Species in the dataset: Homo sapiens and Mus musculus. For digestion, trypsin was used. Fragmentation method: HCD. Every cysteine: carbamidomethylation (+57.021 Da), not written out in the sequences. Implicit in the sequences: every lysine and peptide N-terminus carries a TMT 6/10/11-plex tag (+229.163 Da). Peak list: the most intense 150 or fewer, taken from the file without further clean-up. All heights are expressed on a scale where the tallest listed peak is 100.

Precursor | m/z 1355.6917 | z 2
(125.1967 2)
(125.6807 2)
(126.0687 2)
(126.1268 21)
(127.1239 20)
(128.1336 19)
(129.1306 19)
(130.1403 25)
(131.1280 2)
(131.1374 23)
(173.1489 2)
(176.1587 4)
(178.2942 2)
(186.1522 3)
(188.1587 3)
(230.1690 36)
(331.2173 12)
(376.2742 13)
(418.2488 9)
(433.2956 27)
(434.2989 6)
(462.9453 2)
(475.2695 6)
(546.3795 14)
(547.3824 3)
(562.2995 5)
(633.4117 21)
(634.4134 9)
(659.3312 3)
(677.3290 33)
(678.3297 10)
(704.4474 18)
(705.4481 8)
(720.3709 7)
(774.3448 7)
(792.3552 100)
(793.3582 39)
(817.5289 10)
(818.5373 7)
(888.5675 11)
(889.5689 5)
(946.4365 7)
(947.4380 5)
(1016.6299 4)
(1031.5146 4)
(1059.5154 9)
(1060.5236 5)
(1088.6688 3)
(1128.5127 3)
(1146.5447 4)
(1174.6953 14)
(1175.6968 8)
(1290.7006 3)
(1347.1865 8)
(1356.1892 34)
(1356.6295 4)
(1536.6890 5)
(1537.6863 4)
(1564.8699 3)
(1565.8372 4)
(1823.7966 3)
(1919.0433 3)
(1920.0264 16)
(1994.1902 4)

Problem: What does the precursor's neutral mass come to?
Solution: Computed: 2709.369 Da. Method: (m/z − 1.00728) × 2.

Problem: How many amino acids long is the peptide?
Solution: 24 amino acid residues.

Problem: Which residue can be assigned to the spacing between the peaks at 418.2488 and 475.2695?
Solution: With a residue mass of 57.0215, glycine (G) matches the gap of 57.0207.

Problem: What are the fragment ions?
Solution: 376.2742: y1+ +K, 433.2956: y2+ +G, 546.3795: y3+ +L, 633.4117: y4+ +S, 704.4474: y5+ +A, 817.5289: y6+ +L, 888.5675: y7+ +A, 1016.6299: y8+ +Q, 1174.6953: y10+ +SA, 331.2173: b1+ +T, 418.2488: b2+ +S, 475.2695: b3+ +G, 562.2995: b4+ +S, 677.3290: b5+ +D, 792.3552: b6+ +D, 946.4365: b8+ +PG, 1059.5154: b9+ +L, 1146.5447: b10+ +S, 1536.6890: b14+, 774.3448: b6-H2O+, 1031.5146: a9+, 1347.1865: precursor-NH3++, 230.1690: whole tag, 126.1268: reporter, 127.1239: reporter, 128.1336: reporter, 129.1306: reporter, 130.1403: reporter, 131.1374: reporter, 434.2989: y2+ M+1, 547.3824: y3+ M+1, 634.4134: y4+ M+1, 678.3297: b5+ M+1, 705.4481: y5+ M+1, 793.3582: b6+ M+1, 818.5373: y6+ M+1, 889.5689: y7+ M+1, 947.4380: b8+ M+1, 1060.5236: b9+ M+1, 1175.6968: y10+ M+1, 1537.6863: b14+ M+1

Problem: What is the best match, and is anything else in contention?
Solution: TSGSDDPGLSSSTDSAQALASLGK
How sure: 0.99

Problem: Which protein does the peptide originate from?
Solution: EH domain-binding protein 1 (Ehbp1, Q69ZW3, Mus musculus), residues 673 to 696.

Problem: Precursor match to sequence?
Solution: From the calculated m/z, 1355.6928, an error of -0.8 ppm follows.

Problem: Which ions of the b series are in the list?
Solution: b1, b2, b3, b4, b5, b6, b8, b9, b10 and b14.

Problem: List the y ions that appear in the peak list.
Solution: y1, y2, y3, y4, y5, y6, y7, y8 and y10.